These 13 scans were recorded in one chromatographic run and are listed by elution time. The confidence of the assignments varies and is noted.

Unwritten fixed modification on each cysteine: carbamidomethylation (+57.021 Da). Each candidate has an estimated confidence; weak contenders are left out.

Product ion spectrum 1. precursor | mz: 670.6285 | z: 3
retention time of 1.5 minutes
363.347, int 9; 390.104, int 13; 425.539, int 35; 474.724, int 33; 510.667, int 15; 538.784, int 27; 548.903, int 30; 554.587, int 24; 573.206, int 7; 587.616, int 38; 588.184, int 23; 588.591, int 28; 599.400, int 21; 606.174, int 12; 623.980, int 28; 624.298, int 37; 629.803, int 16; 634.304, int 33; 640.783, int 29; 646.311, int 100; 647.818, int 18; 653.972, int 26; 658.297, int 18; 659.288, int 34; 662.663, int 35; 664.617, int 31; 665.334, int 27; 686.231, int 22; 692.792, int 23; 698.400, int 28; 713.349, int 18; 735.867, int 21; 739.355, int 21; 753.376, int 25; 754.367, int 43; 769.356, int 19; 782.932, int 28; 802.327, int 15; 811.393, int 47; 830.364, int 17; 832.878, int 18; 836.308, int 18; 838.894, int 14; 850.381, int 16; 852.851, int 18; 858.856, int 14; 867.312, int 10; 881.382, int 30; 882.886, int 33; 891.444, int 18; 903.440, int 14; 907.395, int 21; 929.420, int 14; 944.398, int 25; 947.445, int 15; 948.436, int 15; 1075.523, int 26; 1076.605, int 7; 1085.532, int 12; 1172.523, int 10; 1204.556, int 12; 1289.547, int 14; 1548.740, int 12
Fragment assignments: {"y5+": 634.304, "y7+ +TD": 850.381, "y8+ +P": 947.445, "y9+ +K": 1075.523, "y11++ +TD": 646.311, "y13++ +TL": 753.376, "y16++ +DCD": 948.436, "b3+ +NDC": 390.104, "b5+ +DT": 606.174, "y8-H2O+": 929.420, "y10-H2O+": 1172.523, "parent-H2O+++": 664.617}
Best hit: NDCDTLTDKPTDDRDTK, near certain, 99%
Elemental formula: C78H128N24O36S
Matched intensity: 21%
Precursor neutral mass: 2008.864 Da

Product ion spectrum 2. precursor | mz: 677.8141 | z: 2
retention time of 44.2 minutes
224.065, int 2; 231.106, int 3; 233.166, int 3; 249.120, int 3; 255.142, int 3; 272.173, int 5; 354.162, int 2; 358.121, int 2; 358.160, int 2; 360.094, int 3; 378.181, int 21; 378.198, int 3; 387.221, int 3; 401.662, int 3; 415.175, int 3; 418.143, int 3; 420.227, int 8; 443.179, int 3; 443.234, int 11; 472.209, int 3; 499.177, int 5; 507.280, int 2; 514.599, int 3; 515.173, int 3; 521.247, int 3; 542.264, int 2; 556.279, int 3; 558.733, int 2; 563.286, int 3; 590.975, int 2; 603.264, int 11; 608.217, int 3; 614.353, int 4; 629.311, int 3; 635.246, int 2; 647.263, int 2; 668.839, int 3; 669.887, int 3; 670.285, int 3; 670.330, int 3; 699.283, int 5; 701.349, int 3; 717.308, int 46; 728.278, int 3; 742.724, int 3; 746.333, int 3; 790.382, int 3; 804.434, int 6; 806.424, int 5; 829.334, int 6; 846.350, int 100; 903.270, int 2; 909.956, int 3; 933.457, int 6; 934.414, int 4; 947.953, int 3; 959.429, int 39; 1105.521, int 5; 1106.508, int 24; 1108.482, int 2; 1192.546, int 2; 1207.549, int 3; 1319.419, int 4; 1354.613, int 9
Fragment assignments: {"y2+ +PR": 272.173, "y4+ +GN": 443.234, "y5+ +C": 603.264, "y6+ +N": 717.308, "y7+ +E": 846.350, "y8+ +I": 959.429, "y9+ +F": 1106.508, "y10+ +T": 1207.549, "b2+ +FT": 249.120, "y2-NH3+": 255.142, "b3-H2O+": 378.181, "parent+": 1354.613}
Best hit: FTFIENCGNPR, near certain, 99%
Elemental formula: C59H87N17O18S
Matched intensity: 62%
Precursor neutral mass: 1353.614 Da

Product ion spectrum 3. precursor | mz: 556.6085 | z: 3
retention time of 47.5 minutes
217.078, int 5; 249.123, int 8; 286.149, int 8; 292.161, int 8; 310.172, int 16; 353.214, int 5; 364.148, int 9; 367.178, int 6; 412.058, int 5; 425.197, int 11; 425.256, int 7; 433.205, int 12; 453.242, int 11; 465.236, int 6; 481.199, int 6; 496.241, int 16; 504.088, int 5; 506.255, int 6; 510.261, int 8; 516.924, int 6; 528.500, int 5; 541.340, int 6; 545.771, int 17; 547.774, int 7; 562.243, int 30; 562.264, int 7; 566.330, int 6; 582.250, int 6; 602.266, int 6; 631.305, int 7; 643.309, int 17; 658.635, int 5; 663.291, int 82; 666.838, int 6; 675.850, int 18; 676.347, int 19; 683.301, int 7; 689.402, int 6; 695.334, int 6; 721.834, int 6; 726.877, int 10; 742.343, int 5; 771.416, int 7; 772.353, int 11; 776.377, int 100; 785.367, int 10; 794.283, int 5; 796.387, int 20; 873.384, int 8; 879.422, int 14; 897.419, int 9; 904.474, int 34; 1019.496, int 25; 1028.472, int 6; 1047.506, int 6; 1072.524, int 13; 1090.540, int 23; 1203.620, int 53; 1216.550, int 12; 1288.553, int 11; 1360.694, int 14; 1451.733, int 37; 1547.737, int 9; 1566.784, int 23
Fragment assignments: {"y3+ +EER": 433.205, "y4+ +E": 562.243, "y5+ +T": 663.291, "y6+ +L": 776.377, "y7+ +K": 904.474, "y8+ +D": 1019.496, "y8++": 510.261, "y9+ +A": 1090.540, "y9++": 545.771, "y10+ +I": 1203.620, "y11++ +F": 675.850, "y12+ +T": 1451.733, "y13+ +D": 1566.784, "b2+ +TD": 217.078, "y2-H2O+": 286.149, "y9-H2O+": 1072.524, "y11-H2O++": 666.838, "b6-H2O+": 631.305, "int(TF)": 249.123, "int(DTF)": 364.148, "y11++ isotope": 676.347}
Best hit: TDTFIADKLTEEER, near certain, 99%
Elemental formula: C71H114N18O28
Matched intensity: 60%
Precursor neutral mass: 1666.804 Da
Likely co-fragmented peptide: TLTHLDDTEFADYK, 3+, precursor 556.93. Ions: b4+ 453.242, y4+ 496.241, b5+ 566.330, y5+ 643.309, y6+ 772.353, b7+ 796.387

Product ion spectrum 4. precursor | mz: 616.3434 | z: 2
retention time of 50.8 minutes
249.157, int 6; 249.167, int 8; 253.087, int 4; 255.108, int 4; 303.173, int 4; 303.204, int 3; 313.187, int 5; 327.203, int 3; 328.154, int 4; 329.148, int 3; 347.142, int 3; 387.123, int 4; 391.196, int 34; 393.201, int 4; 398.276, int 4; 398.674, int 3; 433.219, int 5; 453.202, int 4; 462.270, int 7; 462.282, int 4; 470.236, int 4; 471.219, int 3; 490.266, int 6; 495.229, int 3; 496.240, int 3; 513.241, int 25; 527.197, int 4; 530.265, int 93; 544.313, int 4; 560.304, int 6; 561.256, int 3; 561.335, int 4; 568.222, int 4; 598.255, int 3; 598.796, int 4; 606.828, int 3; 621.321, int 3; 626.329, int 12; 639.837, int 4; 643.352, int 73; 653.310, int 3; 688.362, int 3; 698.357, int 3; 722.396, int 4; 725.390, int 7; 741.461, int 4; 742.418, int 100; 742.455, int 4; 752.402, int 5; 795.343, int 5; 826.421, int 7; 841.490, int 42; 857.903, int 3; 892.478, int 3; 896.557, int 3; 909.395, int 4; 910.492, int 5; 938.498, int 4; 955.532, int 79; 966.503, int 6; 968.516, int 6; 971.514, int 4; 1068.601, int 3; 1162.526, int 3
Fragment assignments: {"y4+": 433.219, "y5+ +P": 530.265, "y6+ +I": 643.352, "y7+ +V": 742.418, "y8+ +V": 841.490, "y9+ +N": 955.532, "y10+ +I": 1068.601, "b3+ +YIN": 391.196, "b4+ +V": 490.266, "y5-NH3+": 513.241, "y6-NH3+": 626.329, "y7-NH3+": 725.390, "y9-NH3+": 938.498, "a2+": 249.157, "a4+": 462.270, "int(NVV)": 313.187, "int(INV)": 327.203}
Best hit: YINVVIPGSNR, near certain, 99%
Elemental formula: C55H90N16O16
Matched intensity: 73%
Precursor neutral mass: 1230.672 Da

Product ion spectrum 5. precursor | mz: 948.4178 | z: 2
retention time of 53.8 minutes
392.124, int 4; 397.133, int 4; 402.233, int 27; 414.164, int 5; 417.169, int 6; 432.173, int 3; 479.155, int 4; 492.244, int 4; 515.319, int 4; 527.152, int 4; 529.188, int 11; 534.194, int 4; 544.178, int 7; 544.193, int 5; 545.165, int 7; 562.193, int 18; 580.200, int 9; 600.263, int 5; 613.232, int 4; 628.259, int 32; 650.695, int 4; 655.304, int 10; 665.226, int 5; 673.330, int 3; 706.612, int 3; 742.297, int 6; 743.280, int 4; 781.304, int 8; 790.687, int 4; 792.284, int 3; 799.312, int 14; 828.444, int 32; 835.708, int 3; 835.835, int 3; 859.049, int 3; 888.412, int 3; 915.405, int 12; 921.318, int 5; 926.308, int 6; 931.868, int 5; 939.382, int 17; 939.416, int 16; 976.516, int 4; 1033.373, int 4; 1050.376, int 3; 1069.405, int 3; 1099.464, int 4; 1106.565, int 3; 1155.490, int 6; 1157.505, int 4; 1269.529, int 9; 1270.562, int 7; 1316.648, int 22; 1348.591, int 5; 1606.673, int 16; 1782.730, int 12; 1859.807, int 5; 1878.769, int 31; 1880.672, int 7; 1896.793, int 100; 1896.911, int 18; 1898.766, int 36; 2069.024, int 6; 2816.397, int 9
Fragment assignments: {"y4+": 402.233, "y5+ +L": 515.319, "y8+ +PTD": 828.444, "y12+": 1316.648, "b4+": 392.124, "b5+ +S": 479.155, "b6+ +T": 580.200, "b8+ +PD": 792.284, "b9+ +E": 921.318, "b6-H2O+": 562.193, "b10-H2O+": 1050.376, "parent-H2O++": 939.416}
Best hit: SCGSSTPDEFPTDLPGTK, toss-up, 45%; else SCGSSTPDEFPTDIPGTK, toss-up, 45%
These differ only by I and L, which have the same mass.
Precursor neutral mass: 1894.821 Da
Likely co-fragmented peptide: NPDSDVNGPWCYTTDR, 2+, precursor 948.91. Ions: b4+ 414.164, y4+ 492.244, b5+ 529.188, b6+ 628.259, y5+ 655.304, b7+ 742.297, y9+ 1155.490, y10+ 1269.529, y15+ 1782.730

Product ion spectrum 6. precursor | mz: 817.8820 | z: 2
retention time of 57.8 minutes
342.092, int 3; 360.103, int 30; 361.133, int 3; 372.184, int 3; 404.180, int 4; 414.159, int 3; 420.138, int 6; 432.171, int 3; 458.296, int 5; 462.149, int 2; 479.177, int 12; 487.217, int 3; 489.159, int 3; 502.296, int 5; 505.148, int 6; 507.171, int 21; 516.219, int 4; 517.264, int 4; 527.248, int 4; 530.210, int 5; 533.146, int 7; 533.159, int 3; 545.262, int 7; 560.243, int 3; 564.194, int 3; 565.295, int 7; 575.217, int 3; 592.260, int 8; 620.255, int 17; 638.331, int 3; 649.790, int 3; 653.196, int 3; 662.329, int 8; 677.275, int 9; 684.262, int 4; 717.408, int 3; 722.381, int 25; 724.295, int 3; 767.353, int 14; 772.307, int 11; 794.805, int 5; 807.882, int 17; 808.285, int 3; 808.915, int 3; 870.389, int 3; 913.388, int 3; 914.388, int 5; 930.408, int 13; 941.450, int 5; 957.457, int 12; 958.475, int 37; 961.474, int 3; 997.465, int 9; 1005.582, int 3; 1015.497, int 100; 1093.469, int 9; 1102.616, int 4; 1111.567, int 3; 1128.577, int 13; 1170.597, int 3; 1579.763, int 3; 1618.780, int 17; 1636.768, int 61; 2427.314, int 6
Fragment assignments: {"y4+": 502.296, "y5+ +C": 662.329, "y8+ +PAQ": 958.475, "y9+ +G": 1015.497, "y10+ +L": 1128.577, "y11++ +F": 638.331, "b3+ +DED": 360.103, "b4+ +F": 507.171, "b5+ +L": 620.255, "b6+ +G": 677.275, "y3-NH3+": 372.184, "y8-NH3+": 941.450, "b3-H2O+": 342.092, "b4-H2O+": 489.159, "a4+": 479.177, "a5+": 592.260, "int(QCLN)": 516.219}
Best hit: DEDFLGPAQCLNQK, very likely, 90%
Elemental formula: C69H107N19O25S
Matched intensity: 46%
Precursor neutral mass: 1633.749 Da

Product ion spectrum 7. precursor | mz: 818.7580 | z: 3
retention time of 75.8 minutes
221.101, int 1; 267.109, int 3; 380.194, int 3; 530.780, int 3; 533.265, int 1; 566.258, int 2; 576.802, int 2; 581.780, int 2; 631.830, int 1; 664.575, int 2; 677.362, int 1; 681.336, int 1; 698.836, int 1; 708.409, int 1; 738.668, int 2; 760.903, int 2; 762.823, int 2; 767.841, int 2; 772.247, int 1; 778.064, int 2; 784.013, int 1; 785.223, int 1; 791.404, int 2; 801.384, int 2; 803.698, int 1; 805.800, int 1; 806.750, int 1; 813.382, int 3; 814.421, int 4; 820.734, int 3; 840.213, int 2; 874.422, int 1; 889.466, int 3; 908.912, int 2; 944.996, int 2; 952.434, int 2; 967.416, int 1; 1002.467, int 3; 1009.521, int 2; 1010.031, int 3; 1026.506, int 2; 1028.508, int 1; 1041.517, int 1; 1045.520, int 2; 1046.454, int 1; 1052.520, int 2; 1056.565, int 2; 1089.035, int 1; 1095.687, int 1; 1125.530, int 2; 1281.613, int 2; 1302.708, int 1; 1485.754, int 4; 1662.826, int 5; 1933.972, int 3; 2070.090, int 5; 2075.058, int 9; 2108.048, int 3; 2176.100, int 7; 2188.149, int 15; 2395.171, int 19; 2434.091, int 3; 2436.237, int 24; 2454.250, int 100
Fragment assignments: {"y10++": 530.780, "y16+": 1662.826, "y18++ +LL": 944.996, "y19++ +E": 1009.521, "y20+ +G": 2075.058, "y21+ +L": 2188.149, "b2+ +EH": 267.109, "b3+ +L": 380.194, "b5+ +GE": 566.258, "b12+": 1281.613, "b16++": 874.422, "b20+": 2108.048, "b20-H2O++": 1045.520, "parent+": 2454.250}
Best hit: EHLGELLSSDISLHTDGFVGVTK, very likely, 90%
Elemental formula: C108H172N28O37
Matched intensity: 52%
Precursor neutral mass: 2453.252 Da

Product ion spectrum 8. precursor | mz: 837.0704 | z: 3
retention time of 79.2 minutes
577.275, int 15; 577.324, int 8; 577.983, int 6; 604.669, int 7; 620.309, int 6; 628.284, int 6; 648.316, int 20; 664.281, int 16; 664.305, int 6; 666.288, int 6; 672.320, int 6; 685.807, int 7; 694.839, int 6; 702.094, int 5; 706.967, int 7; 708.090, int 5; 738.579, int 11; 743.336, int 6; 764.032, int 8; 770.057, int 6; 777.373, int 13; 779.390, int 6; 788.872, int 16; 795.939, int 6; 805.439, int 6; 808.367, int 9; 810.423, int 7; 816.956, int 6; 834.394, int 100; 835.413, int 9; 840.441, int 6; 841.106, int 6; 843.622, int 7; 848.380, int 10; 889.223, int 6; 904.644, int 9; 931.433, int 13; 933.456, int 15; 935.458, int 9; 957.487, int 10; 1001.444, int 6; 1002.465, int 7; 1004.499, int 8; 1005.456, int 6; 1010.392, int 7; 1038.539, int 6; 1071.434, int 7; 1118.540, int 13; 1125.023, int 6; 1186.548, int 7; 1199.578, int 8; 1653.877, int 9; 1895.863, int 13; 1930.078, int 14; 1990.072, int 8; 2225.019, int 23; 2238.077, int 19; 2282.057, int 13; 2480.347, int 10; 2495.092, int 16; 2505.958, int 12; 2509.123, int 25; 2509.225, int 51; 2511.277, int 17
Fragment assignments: {"y6+": 664.281, "y7+ +L": 777.373, "y8+ +G": 834.394, "y9+ +V": 933.456, "y10+ +A": 1004.499, "y11+ +N": 1118.540, "y18++": 931.433, "y21+ +YWA": 2282.057, "b4+": 577.275, "b5+ +A": 648.316}
Best hit: NLYWADSVNSQINAVGLDSDATR, very likely, 90%
Elemental formula: C107H165N31O39
Matched intensity: 30%
Precursor neutral mass: 2508.189 Da

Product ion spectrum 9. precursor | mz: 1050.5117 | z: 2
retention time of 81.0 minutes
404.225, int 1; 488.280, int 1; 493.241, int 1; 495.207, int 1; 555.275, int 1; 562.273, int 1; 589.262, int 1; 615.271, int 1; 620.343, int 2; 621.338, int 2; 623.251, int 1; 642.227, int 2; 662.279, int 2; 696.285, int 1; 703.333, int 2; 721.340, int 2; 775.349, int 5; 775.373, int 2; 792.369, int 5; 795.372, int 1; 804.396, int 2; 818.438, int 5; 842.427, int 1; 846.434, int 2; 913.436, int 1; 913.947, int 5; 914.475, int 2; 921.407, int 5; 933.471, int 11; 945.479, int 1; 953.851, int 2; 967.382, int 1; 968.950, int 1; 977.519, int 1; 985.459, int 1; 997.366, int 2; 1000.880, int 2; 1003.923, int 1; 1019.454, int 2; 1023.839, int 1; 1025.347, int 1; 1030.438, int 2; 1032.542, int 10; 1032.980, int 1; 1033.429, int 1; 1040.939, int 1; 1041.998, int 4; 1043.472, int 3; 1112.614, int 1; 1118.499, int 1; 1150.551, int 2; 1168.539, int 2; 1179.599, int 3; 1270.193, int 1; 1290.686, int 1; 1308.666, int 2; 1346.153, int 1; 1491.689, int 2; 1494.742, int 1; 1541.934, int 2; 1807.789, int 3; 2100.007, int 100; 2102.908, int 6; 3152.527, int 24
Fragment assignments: {"y5+": 620.343, "y7+ +PT": 818.438, "y8+ +D": 933.471, "y9+ +V": 1032.542, "y10+ +F": 1179.599, "y11+ +E": 1308.666, "y16++": 913.947, "b6+": 721.340, "b7+ +A": 792.369, "b8+ +E": 921.407, "y17-NH3++": 985.459, "b6-H2O+": 703.333, "b7-NH3+": 775.349, "parent-NH3++": 1041.998, "parent+": 2100.007}
Best hit: LCYGLNAEFVDPTQITMK, very likely, 90%
Elemental formula: C93H146N22O29S2
Matched intensity: 61%
Precursor neutral mass: 2099.009 Da

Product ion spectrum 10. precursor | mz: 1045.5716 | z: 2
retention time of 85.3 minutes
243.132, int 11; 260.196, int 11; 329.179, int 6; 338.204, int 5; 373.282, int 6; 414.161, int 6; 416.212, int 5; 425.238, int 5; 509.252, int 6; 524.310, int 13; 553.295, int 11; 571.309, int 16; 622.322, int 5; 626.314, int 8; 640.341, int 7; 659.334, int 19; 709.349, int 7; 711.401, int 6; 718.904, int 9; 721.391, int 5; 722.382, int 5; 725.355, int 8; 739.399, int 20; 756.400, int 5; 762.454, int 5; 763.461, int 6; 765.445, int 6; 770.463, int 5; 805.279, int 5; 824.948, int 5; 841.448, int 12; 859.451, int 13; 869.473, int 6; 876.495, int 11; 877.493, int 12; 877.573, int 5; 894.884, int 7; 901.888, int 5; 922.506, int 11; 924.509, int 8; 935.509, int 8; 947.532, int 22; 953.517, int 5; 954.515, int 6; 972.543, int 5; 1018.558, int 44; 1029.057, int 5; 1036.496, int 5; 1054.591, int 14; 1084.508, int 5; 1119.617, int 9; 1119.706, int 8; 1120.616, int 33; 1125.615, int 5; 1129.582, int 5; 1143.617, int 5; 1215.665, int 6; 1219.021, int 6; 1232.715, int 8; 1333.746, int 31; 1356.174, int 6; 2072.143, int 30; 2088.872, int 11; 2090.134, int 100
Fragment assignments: {"y2+ +LK": 260.196, "y3+ +I": 373.282, "y6+ +NFQ": 762.454, "y7+ +N": 876.495, "y8+ +A": 947.532, "y9+ +A": 1018.558, "y10+ +T": 1119.617, "y11+ +L": 1232.715, "y12+ +T": 1333.746, "y17++": 924.509, "b2+ +EI": 243.132, "b5+ +LSQ": 571.309, "b11+": 1143.617, "y7-NH3+": 859.451, "y11-NH3+": 1215.665, "y18-NH3++": 972.543, "b3-H2O+": 338.204, "b4-H2O+": 425.238, "b5-H2O+": 553.295, "b6-H2O+": 640.341, "b7-H2O+": 739.399, "b9-H2O+": 953.517, "b9-NH3+": 954.515, "b10-H2O+": 1054.591, "b11-H2O+": 1125.615, "int(LSQS)": 416.212, "y7+ isotope": 877.493}
Best hit: EILSQSVTLTAANNFQILK, near certain, 99%
Elemental formula: C93H156N24O30
Matched intensity: 43%
Precursor neutral mass: 2089.129 Da

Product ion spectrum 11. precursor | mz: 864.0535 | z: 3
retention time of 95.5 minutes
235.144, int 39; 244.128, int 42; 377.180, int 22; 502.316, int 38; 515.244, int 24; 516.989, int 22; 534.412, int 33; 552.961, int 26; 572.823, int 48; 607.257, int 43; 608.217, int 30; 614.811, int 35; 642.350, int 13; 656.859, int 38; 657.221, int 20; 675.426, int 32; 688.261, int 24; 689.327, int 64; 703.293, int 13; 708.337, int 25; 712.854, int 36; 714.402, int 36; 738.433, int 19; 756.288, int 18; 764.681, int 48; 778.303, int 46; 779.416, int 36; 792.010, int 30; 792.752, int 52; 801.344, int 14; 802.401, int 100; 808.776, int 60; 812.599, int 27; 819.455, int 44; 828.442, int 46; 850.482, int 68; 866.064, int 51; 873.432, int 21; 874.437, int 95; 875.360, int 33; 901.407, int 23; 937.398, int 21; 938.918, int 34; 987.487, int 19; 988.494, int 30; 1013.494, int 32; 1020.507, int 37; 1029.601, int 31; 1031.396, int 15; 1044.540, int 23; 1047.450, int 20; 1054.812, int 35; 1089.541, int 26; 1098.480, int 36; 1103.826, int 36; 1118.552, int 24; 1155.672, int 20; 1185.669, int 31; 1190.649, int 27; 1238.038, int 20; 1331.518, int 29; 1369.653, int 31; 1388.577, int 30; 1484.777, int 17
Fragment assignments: {"y6+": 689.327, "y7+ +L": 802.401, "y8+ +A": 873.432, "y9+ +N": 987.487, "b5+": 608.217, "b8+ +FFE": 1031.396, "y20-NH3++": 1098.480, "a2+": 235.144}
Best hit: VYDDDFFESLDGVTNALDNVDAR, very likely, 90%
Elemental formula: C112H164N28O43
Matched intensity: 15%
Precursor neutral mass: 2589.139 Da

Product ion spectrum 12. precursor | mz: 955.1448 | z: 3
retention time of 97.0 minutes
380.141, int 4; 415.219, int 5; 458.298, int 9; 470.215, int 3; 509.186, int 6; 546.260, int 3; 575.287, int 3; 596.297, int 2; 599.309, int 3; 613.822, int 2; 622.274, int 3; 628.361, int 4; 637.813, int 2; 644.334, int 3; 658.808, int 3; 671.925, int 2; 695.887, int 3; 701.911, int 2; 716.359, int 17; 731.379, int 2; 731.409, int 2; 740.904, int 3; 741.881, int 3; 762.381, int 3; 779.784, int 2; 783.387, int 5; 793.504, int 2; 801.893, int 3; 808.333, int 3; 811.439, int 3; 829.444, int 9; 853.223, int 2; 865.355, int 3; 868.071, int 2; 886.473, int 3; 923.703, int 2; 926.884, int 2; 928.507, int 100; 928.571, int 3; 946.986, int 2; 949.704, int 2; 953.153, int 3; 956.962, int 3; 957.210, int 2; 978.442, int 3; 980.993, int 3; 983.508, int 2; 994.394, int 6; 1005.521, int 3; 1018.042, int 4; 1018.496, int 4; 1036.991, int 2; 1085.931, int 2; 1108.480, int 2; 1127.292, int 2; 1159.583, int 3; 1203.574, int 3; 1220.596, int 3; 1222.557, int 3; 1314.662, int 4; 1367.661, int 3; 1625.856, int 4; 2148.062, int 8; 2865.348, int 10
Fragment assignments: {"y4+": 458.298, "y9+": 928.507, "y20+": 2148.062, "y22++ +GI": 1159.583, "b4+": 415.219, "b5+ +M": 546.260, "b7+ +GI": 716.359, "b8+ +L": 829.444, "b9+ +G": 886.473, "b13+": 1314.662, "b8-H2O+": 811.439, "int(SYEE)": 509.186}
Best hit: DVSLMGILGEADISYEEIPGSQTPTLK, very likely, 90%
Elemental formula: C125H203N29O45S
Matched intensity: 52%
Precursor neutral mass: 2862.413 Da

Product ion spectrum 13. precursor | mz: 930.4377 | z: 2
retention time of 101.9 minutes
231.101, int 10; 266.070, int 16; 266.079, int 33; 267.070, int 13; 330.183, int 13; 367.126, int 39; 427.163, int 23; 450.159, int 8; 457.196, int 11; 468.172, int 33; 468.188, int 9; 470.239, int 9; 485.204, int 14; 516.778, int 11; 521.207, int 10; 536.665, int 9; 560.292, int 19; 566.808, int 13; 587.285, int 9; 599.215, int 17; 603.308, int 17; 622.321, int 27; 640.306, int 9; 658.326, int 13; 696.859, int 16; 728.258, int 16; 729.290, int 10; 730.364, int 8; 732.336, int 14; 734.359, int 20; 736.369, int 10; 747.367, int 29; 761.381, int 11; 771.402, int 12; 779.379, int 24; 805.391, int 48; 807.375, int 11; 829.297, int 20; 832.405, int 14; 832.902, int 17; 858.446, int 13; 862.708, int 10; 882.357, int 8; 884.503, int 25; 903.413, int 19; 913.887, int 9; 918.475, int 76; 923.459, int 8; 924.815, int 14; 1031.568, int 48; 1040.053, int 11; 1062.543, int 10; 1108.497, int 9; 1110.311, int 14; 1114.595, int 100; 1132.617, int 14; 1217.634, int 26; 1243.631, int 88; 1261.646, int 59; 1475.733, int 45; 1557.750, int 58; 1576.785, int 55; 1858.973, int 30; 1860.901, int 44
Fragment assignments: {"y2+ +SC": 266.079, "y3+ +T": 367.126, "y4+ +T": 468.172, "y5+ +M": 599.215, "y6+ +E": 728.258, "y7+ +T": 829.297, "b6+": 603.308, "b7+ +M": 734.359, "b8+ +A": 805.391, "b9+ +I": 918.475, "b10+ +L": 1031.568, "b11+ +T": 1132.617, "b12+ +E": 1261.646, "y4-H2O+": 450.159, "y10-H2O+": 1108.497, "b11-H2O+": 1114.595, "b12-H2O+": 1243.631, "b14-H2O+": 1475.733, "b15-H2O+": 1576.785, "int(PGTSLM)": 587.285}
Best hit: FPGTSLMAILTEMTTSC, very likely, 95%
Elemental formula: C79H130N18O27S3
Matched intensity: 52%
Precursor neutral mass: 1858.861 Da

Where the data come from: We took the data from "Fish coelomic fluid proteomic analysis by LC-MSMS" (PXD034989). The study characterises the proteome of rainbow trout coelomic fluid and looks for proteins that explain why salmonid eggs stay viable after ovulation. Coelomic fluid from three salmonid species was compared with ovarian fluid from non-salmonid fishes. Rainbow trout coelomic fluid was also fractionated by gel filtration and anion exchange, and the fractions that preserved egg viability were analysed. Proteins were cut into peptides with trypsin. The mass spectrometer used for acquisition was timsTOF Pro.